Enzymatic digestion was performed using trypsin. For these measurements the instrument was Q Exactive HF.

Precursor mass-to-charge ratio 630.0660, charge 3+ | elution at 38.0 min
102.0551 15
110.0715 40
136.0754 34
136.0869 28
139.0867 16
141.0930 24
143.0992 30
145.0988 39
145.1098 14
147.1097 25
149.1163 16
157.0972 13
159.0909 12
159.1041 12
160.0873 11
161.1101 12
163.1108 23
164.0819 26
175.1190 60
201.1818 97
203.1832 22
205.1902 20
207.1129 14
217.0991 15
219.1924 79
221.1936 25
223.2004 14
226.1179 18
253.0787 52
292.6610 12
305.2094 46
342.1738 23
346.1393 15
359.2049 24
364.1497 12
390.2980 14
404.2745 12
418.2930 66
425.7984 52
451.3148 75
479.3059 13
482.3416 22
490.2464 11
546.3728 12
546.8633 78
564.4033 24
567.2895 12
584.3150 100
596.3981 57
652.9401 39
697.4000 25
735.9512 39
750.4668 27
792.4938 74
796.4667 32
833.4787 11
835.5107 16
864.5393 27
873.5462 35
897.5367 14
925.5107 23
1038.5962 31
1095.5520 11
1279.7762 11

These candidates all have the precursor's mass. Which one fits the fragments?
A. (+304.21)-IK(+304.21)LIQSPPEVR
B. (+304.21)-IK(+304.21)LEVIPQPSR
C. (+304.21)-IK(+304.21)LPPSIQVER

Choice B, (+304.21)-IK(+304.21)LEVIPQPSR.

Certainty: very strong, 99%
Peaks accounted for:
mz,ion
102.0551,imm(E)
175.1190,y1+
292.6610,y5++
342.1738,y3-NH3+
359.2049,y3+
390.2980,a1+
418.2930,b1+
425.7984,b2++
482.3416,b3++
546.8633,b4++
567.2895,y5-NH3+
584.3150,y5+
596.3981,b5++
652.9401,b6++
697.4000,y6+
735.9512,y10++
796.4667,y7+
925.5107,y8+
1038.5962,y9+